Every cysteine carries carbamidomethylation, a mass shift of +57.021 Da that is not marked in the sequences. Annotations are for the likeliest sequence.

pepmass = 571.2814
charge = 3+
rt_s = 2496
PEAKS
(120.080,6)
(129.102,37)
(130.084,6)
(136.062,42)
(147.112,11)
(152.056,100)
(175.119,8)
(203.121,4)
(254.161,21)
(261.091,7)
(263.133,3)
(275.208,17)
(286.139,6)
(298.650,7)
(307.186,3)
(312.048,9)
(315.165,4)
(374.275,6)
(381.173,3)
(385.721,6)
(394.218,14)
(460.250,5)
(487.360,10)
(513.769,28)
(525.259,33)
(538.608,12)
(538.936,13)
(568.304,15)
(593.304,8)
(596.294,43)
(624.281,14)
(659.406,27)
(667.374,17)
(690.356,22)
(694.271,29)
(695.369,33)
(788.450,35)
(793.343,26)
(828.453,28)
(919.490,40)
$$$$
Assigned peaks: {"y1+": 147.112, "y2+": 275.208, "y3+": 374.275, "y4+": 487.360, "y6+": 659.406, "y7+": 788.450, "y8+": 919.490, "y8++": 460.250, "b2+": 254.161, "b6+": 694.271, "b7+": 793.343, "y1-H2O+": 129.102, "y7-H2O++": 385.721, "b3-H2O+": 307.186, "b4-H3PO4+": 394.218, "b5-H3PO4+": 525.259, "b5-H3PO4++": 263.133, "b6-H3PO4+": 596.294, "b6-H3PO4++": 298.650, "b7-H3PO4+": 695.369, "int ME": 261.091, "int GDL": 286.139}
Call: RPAS(ph)MAVMEGDLVKK - near certain, 99%
Molecular formula: C69H123N20O24PS2
Intensity explained: 55%
Backbone bonds with an ion: 9 of 14
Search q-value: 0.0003
From protein: Rho GTPase-activating protein 17 (ARHGAP17, Q68EM7)
Position in protein: 481-495
Organism: Homo sapiens
Residues whose order the peaks leave open: R1-P2, A3-A6, G10-D11

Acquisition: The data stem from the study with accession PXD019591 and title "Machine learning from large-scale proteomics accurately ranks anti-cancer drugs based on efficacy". The biological source of the sample is Homo sapiens. Sample details: material: cancer cell line. Digestion was done with trypsin. Instrument of acquisition: Q Exactive Plus.